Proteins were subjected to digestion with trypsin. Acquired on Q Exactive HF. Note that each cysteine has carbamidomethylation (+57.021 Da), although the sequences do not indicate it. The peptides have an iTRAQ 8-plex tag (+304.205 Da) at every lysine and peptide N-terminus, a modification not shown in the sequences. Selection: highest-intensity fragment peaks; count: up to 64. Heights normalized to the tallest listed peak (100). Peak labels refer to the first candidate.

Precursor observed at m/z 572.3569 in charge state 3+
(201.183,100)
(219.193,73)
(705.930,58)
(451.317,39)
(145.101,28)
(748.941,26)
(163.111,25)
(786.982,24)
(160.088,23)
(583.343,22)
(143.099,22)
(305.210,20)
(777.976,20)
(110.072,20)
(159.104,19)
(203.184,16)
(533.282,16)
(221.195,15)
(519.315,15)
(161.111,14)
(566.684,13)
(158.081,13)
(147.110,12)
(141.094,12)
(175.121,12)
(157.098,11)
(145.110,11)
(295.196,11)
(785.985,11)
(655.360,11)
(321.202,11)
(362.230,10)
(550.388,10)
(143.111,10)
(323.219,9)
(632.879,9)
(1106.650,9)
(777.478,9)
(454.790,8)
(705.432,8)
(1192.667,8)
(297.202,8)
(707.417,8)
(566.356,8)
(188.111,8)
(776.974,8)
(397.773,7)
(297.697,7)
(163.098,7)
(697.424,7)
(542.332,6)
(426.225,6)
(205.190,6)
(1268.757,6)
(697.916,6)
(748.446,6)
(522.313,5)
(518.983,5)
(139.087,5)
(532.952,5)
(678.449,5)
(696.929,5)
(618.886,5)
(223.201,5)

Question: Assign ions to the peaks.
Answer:
451.317	y(1) +K
550.388	y(2) +V
678.449	y(3) +Q
362.230	b(1) +G
397.773	b(2)(2+) +K
454.790	b(3)(2+) +N
519.315	b(4)(2+) +E
583.343	b(5)(2+) +Q
632.879	b(6)(2+) +V
566.356	precursor-H2O(3+)
566.684	precursor-NH3(3+)

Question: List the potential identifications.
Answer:
1. GKNEQVK | 99%

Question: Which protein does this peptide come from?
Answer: Actin-related protein 2/3 complex subunit 5 (C7M84_020471, A0A423SBZ4), residues 68 to 74.

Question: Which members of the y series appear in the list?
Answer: y1, y2 and y3.

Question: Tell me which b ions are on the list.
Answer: b1, b2, b3, b4, b5 and b6.

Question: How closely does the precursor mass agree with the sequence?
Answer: Referenced to the computed m/z of 572.3575, the error is -1.0 ppm.